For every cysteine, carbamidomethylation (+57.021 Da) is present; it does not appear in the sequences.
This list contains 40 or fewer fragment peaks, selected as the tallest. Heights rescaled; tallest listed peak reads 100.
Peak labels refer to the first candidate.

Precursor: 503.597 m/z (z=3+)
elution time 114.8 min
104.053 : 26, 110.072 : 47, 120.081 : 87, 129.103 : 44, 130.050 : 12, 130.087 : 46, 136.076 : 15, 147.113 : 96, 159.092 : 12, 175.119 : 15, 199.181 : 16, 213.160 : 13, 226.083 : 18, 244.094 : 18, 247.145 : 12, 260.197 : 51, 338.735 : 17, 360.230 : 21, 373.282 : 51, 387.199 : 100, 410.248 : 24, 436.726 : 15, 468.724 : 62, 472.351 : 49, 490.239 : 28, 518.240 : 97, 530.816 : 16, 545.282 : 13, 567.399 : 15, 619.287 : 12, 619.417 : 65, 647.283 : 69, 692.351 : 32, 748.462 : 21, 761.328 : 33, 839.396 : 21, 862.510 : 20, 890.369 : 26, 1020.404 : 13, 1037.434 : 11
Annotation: 104.053 is imm(M), 120.081 is imm(F), 129.103 is y1-H2O, 130.087 is y1-NH3, 147.113 is y1, 213.160 is int VL, 226.083 is int EN-H2O, 244.094 is int EN, 247.145 is int FV, 260.197 is y2, 360.230 is int FVL, 373.282 is y3, 387.199 is b3, 472.351 is y4, 518.240 is b4, 619.287 is a5, 619.417 is y5, 647.283 is b5, 748.462 is y6, 761.328 is b6, 862.510 is y7, 890.369 is b7, 1020.404 is b8-NH3, 1037.434 is b8
Assignment: RTEMENEFVLIK
Probability correct: 0.99
Modified residues: none; Chemical formula: C66H109N17O21S; Calculated monoisotopic mass: 1507.7705 Da; Taxon: Mus musculus; Precursor neutral mass: 1507.769 Da

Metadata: Organism of origin: Mus musculus. Sample conditions: material: primary hepatocytes; genotype: liver-specific Cluh knockout. Protease for the digest: trypsin. Spectra from Q Exactive, fragmentation method HCD.